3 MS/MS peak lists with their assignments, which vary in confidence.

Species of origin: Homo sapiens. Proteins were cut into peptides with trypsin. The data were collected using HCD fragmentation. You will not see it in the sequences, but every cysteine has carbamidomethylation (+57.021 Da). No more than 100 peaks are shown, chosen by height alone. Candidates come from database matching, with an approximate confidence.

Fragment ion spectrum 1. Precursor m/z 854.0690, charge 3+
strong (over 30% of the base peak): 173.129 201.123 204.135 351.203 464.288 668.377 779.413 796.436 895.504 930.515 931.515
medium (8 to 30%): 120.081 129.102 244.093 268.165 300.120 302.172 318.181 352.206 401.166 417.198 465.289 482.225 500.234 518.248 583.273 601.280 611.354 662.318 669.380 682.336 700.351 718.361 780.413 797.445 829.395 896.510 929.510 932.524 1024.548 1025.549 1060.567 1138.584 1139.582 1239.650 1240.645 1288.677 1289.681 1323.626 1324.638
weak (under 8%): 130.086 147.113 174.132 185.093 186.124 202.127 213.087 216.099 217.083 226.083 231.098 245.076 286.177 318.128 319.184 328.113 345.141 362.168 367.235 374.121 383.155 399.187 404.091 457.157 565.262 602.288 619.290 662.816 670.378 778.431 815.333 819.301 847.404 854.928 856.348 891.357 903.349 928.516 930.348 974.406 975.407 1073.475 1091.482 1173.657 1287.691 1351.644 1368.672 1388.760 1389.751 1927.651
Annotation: 120.081 is Imm-F, 129.102 is y1-H2O, 130.086 is y1-NH3, 147.113 is y1, 173.129 is a2, 174.132 is a2 isotope, 186.124 is y2-H2O, 201.123 is b2, 202.127 is b2 isotope, 204.135 is y2, 213.087 is internal-ET-H2O, 216.099 is internal-TN, 217.083 is internal-TN(deam), 226.083 is internal-NE-H2O, 231.098 is internal-ET, 244.093 is internal-NE, 245.076 is internal-ED, 300.120 is internal-TN(deam)T-H2O, 302.172 is b3, 318.128 is internal-TN(deam)T, 318.181 is internal-GFL, 319.184 is internal-GFL isotope, 345.141 is internal-ETN, 351.203 is y3, 352.206 is y3 isotope, 374.121 is internal-EDE, 399.187 is b4-H2O, 417.198 is b4, 464.288 is y4, 465.289 is y4 isotope, 500.234 is b5-H2O, 518.248 is b5, 601.280 is b6-H2O, 602.288 is b6-H2O isotope, 611.354 is y5, 619.290 is b6, 668.377 is y6, 669.380 is y6 isotope, 670.378 is y6 2nd isotope, 700.351 is b7-H2O, 718.361 is b7, 779.413 is y7-NH3, 780.413 is y7-NH3 isotope, 796.436 is y7, 797.445 is y7 isotope, 829.395 is b8-H2O, 847.404 is b8, 895.504 is y8, 896.510 is y8 isotope, 1024.548 is y9, 1025.549 is y9 isotope, 1073.475 is b10-H2O, 1091.482 is b10, 1138.584 is y10, 1139.582 is y10 isotope, 1239.650 is y11, 1240.645 is y11 isotope, 1351.644 is y12-NH3, 1368.672 is y12
Possible peptides:
#1 TVTN(deam)TTVEDETETNEVQGFLFGK (confident)

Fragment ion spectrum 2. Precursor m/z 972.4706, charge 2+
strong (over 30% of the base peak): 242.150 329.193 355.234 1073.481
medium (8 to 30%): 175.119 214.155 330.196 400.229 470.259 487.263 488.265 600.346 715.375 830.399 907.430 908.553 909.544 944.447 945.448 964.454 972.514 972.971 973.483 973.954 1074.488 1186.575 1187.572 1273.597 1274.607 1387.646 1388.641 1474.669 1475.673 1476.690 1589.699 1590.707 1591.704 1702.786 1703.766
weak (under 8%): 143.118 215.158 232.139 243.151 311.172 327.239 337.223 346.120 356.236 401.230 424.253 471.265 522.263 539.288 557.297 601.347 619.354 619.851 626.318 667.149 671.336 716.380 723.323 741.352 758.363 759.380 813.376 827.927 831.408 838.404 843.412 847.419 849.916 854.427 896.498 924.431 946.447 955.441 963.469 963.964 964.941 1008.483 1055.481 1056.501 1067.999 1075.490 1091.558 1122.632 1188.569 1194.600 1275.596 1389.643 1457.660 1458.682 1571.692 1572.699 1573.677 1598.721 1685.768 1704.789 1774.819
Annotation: 143.118 is a1, 175.119 is y1, 214.155 is a2, 215.158 is a2 isotope, 232.139 is y2, 242.150 is b2, 243.151 is b2 isotope, 327.239 is a3, 329.193 is y3, 330.196 is y3 isotope, 337.223 is b3-H2O, 355.234 is b3, 356.236 is b3 isotope, 400.229 is y4, 401.230 is y4 isotope, 470.259 is b4, 471.265 is b4 isotope, 487.263 is y5, 488.265 is y5 isotope, 539.288 is b5-H2O, 557.297 is b5, 600.346 is y6, 601.347 is y6 isotope, 671.336 is b6, 715.375 is y7, 716.380 is y7 isotope, 758.363 is b7, 813.376 is y8-NH3, 830.399 is y8, 831.408 is y8 isotope, 854.427 is b8-NH3, 944.447 is y9, 945.448 is y9 isotope, 946.447 is y9 2nd isotope, 963.469 is p-H2O++, 963.964 is p-H2O++ isotope, 1055.481 is y10-H2O, 1073.481 is y10, 1074.488 is y10 isotope, 1075.490 is y10 2nd isotope, 1186.575 is y11, 1187.572 is y11 isotope, 1188.569 is y11 2nd isotope, 1273.597 is y12, 1274.607 is y12 isotope, 1387.646 is y13, 1388.641 is y13 isotope, 1389.643 is y13 2nd isotope, 1457.660 is b13, 1474.669 is y14, 1475.673 is y14 isotope, 1571.692 is y15-H2O, 1589.699 is y15, 1590.707 is y15 isotope, 1591.704 is y15 2nd isotope, 1598.721 is b15-NH3, 1685.768 is y16-NH3, 1702.786 is y16
Possible peptides:
#1 (ac)-KALDSNSLENDDLSAPGR (confident)

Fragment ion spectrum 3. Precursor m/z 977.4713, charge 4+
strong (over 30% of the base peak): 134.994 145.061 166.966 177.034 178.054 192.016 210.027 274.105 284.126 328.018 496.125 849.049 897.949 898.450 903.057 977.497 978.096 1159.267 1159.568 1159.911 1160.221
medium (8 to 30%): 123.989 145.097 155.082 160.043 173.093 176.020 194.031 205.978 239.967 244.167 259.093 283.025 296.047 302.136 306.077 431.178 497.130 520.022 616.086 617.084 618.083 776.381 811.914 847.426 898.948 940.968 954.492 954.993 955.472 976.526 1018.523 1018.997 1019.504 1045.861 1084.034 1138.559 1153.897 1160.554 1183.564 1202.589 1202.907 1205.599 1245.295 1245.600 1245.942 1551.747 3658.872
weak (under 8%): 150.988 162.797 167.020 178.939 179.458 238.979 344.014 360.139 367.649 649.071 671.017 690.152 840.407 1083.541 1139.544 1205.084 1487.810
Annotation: 145.097 is a2, 155.082 is b2-H2O, 173.093 is b2, 244.167 is y2, 284.126 is b3-H2O, 302.136 is b3, 431.178 is b4, 776.381 is y13++, 811.914 is y14++, 847.426 is y15++, 897.949 is y16++, 898.450 is y16++ isotope, 898.948 is y16++ 2nd isotope, 954.492 is y17++, 954.993 is y17++ isotope, 1018.997 is y18++, 1019.504 is y18++ isotope, 1045.861 is y28+++, 1083.541 is y19++, 1084.034 is y19++ isotope, 1138.559 is y20-H2O++, 1159.568 is y31+++, 1159.911 is y31+++ isotope, 1202.589 is y10, 1205.084 is y21++, 1245.600 is y33+++, 1245.942 is y33+++ isotope, 1551.747 is y13
Possible peptides:
#1 ATEEPEDVRSEAALDQEQ(deam)ITAAYSVEHNQLEAHPK (possible)
#2 ATEEPEDVRSEAALDQ(deam)EQITAAYSVEHNQLEAHPK (unlikely)
#3 ATEEPEDVRSEAALDQEQITAAYSVEHNQLEAHPK via the M+1 peak (unlikely)